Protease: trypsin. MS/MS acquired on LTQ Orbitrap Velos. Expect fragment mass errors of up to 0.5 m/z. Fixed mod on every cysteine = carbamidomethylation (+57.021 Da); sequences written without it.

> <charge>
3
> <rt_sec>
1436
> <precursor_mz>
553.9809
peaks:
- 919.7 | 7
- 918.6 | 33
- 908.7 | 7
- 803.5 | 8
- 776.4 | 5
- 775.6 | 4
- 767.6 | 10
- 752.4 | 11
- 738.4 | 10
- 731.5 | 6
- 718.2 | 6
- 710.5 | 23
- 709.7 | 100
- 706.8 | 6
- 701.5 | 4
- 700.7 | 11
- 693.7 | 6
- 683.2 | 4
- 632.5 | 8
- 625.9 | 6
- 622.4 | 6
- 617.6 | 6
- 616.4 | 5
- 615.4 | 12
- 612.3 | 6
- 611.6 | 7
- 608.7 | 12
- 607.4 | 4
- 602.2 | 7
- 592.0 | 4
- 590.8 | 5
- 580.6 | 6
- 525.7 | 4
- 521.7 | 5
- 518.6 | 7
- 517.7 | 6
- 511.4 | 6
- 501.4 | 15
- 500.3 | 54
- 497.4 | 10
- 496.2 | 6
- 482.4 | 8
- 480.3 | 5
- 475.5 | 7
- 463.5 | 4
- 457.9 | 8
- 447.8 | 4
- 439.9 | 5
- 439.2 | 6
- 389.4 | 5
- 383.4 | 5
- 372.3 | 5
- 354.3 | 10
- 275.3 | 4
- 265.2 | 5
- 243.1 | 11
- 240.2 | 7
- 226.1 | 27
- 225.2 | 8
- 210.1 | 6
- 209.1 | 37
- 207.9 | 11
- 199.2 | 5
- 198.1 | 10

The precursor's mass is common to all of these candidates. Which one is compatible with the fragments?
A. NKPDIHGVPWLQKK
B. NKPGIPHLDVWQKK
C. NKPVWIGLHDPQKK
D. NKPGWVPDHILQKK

Candidate C: NKPVWIGLHDPQKK. Matched ions (b and y): 4 for A, 9 for B, 13 for C and 8 for D.

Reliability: almost certain, 99%
Annotation: 275.3 y2+ | 500.3 y4+ | 615.4 y5+ | 752.4 y6+ | 709.7 y12++ | 243.1 b2+ | 439.2 b4+ | 738.4 b6+ | 908.7 b8+ | 700.7 y12-H2O++ | 226.1 b2-NH3+ | 501.4 y4+ iso1 | 616.4 y5+ iso1